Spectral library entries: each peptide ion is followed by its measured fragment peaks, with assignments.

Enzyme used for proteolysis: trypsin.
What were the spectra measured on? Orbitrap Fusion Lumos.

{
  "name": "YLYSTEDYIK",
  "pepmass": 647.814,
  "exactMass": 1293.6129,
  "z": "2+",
  "mz": [120.08,129.10,130.09,136.08,143.12,147.11,159.09,169.13,171.11,175.12,178.30,183.15,187.11,187.14,191.12,201.12,202.08,215.14,219.08,219.12,219.15,223.11,229.12,243.13,249.16,251.10,260.20,262.12,277.16,279.10,288.20,346.13,361.19,423.26,433.16,538.29,568.23,578.21,591.32,596.22,628.34,629.33,667.33,730.37,748.35,759.29,768.38,775.41,829.44,855.41,863.45,906.46,934.43,937.38,980.97,981.49,983.51,993.52,1000.46,1007.50,1018.48,1033.48,1048.49,1131.55],
  "intensity": [0.23,0.26,0.08,1.00,0.06,0.15,0.05,0.04,0.04,0.14,0.05,0.04,0.04,0.04,0.05,0.07,0.03,0.06,0.03,0.04,0.07,0.11,0.05,0.04,0.75,0.09,0.05,0.10,0.20,0.04,0.08,0.04,0.04,0.09,0.05,0.08,0.04,0.04,0.04,0.07,0.16,0.07,0.04,0.04,0.05,0.04,0.10,0.08,0.06,0.24,0.04,0.06,0.09,0.03,0.07,0.05,0.05,0.03,0.06,0.04,0.52,0.04,0.04,0.06],
  "ion": ["","y1-H2O","y1-NH3","Imm-Y","","y1","","","","","","","","","","","","","","","","int(YS-CO)","","","a2","int(YS)","y2","","b2","int(DY)","","int(TED)","","y3","int(STED)","y4","","","","","","","y5","","","","y6","","","y7","","","","","","","","","y8-H2O","","y8","","","y9"]
}
Assignment confidence: 0.99

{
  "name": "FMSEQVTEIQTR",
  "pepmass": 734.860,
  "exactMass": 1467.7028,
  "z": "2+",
  "mz": [129.10,136.07,143.12,147.11,157.13,158.09,171.11,175.12,183.11,185.09,186.09,189.09,200.14,201.12,203.12,217.08,228.13,240.10,251.12,258.14,261.12,262.14,276.17,277.12,279.12,284.14,301.13,345.14,349.17,366.15,366.77,370.17,379.21,404.22,456.48,465.89,478.76,512.21,517.31,592.77,614.31,646.35,670.33,674.31,703.38,717.34,725.84,743.34,747.39,846.46,856.45,927.48,947.46,957.48,974.52,1034.49,1085.53,1090.53,1103.56,1106.83,1172.56,1190.59,1193.56,1227.58],
  "intensity": [0.41,0.23,0.06,0.21,0.05,0.07,0.08,0.46,0.07,0.07,0.05,0.08,0.11,0.11,0.68,0.16,0.10,0.09,0.54,0.05,0.06,0.07,0.06,0.06,0.19,0.16,0.07,0.12,0.08,0.13,0.05,0.07,0.06,0.11,0.05,0.06,0.06,0.06,0.24,0.06,0.08,0.17,0.06,0.06,0.07,0.15,0.07,0.06,0.95,0.66,0.22,0.16,0.27,0.16,0.36,0.12,0.06,0.14,0.27,0.06,0.06,1.00,0.07,0.14],
  "ion": ["","","","","","y1-NH3","","y1","int(VT-H2O)","","","int(SE-CO)","int(QV-CO)","int(VT)","","int(SE)","int(QV)","","a2","","","","y2","","b2","","","int(SEQ)","","b3","","","","y3","","","y8-H2O++","","y4","","","y5","","","","","","","y6","y7","","","","y8-NH3","y8","","","","y9","","","y10","b10",""]
}
Assignment confidence: 0.99